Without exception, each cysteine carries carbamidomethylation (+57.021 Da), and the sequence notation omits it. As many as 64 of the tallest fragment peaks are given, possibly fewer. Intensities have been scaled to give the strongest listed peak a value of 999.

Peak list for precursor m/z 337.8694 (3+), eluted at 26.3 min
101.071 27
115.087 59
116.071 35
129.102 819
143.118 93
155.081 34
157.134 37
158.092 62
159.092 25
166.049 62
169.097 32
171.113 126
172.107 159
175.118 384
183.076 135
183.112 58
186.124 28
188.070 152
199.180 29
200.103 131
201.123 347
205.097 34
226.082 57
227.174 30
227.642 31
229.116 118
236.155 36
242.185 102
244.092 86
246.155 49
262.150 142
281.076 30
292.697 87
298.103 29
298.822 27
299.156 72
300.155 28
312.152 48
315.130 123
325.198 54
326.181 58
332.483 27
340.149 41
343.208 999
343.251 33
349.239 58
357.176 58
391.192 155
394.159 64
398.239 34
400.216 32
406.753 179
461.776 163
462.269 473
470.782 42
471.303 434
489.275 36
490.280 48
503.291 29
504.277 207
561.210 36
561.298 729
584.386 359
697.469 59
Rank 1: AQDILKPAR (99%)
Elemental formula: C44H78N14O13 | Calculated mass: 1010.5873 Da | Precursor mass error: -0.9 ppm | Organism: Marchantia polymorpha | Order not fixed by the main ion series: none
Ions assigned: 343.21 y_3, 462.27 y_8-NH3 2+, 471.30 y_4, 175.12 y_1, 584.39 y_5, 201.12 internal DI-CO, 406.75 y_7 2+, 461.78 y_8-H2O 2+, 172.11 y_3 2+, 183.08 b_2-NH3, 200.10 b_2, 315.13 b_3, 229.12 internal DI, 242.19 internal LK, 292.70 y_5 2+, 244.09 internal QD, 158.09 y_1-NH3, 697.47 y_6, 349.24 y_6 2+, 326.18 y_3-NH3, 357.18 internal QDI, 325.20 y_3-H2O, 246.16 y_2, 470.78 y_8 2+, 236.16 y_4 2+, 398.24 y_7-NH3 2+, 169.10 internal PA, 227.64 y_4-NH3 2+, 227.17 internal IL, 298.10 b_3-NH3, 199.18 internal IL-CO, 101.07 immonium Q

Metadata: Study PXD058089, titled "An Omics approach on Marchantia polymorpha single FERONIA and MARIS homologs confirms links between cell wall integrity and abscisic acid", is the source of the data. Sample organism: Marchantia polymorpha. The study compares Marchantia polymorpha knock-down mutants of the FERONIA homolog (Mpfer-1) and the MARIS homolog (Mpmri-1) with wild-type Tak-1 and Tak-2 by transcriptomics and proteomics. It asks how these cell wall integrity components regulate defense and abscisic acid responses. Sample details: run type: fraction series; material: thallus with rhizoids; pooled conditions: Tak-1, Tak-2, Mpfer-1, Mpmri-1; extract: strong cation exchange fractionation; fraction: SCX fraction 7. The peptides result from digestion with trypsin. Fragmentation was carried out by HCD, with Q Exactive Plus as the instrument.